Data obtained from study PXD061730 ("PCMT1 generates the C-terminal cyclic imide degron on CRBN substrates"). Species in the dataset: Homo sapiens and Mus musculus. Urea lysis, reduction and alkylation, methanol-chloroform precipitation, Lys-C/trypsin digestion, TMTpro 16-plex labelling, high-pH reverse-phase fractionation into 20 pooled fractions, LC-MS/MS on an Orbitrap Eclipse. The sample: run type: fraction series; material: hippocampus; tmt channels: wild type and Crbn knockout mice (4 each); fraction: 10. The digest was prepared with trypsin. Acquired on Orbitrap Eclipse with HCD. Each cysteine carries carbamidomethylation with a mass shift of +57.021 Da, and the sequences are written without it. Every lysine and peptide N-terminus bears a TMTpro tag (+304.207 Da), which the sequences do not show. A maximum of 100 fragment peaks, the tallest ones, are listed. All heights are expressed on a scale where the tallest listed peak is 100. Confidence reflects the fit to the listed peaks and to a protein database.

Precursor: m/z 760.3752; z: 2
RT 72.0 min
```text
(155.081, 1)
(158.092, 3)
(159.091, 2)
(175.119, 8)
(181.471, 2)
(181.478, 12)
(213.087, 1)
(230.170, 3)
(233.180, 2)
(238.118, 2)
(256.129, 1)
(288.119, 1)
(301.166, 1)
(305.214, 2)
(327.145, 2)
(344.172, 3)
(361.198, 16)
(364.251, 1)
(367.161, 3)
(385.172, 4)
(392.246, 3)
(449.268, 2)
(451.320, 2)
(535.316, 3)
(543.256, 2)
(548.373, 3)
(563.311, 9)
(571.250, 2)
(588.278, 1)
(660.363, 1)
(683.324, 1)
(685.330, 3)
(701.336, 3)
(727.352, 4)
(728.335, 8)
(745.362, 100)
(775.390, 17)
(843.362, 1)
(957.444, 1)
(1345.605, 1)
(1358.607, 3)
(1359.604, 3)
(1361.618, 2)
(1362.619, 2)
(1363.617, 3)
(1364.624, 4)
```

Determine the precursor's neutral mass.
The neutral mass is 1518.736 Da, from (m/z − 1.00728) × 2.

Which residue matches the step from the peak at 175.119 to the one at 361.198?
Gap: 186.079 | Match: tryptophan (W) | Residue mass: 186.079

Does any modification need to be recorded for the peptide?
No modification to report.

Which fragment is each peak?
745.362 = y6+, 775.390 = b5+, 361.198 = y2+, 563.311 = b3+, 175.119 = y1+, 728.335 = y6-NH3+, 385.172 = int. PGTE, 727.352 = y6-H2O+, 344.172 = y2-NH3+, 392.246 = b1+, 158.092 = y1-NH3+, 535.316 = a3+, 367.161 = int. PDPG, 305.214 = whole tag, 449.268 = b2+, 159.091 = imm W, 571.250 = int. PGTEW, 238.118 = int. PGT-H2O, 213.087 = int. PD, 957.444 = y8+, 256.129 = int. PGT, 155.081 = int. PG, 660.363 = b4+, 288.119 = int. GTE, 843.362 = y7-NH3+, 364.251 = a1+

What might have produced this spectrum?
SGNPDPGTEWR [0.99]

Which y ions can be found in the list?
y1, y2, y6 and y8.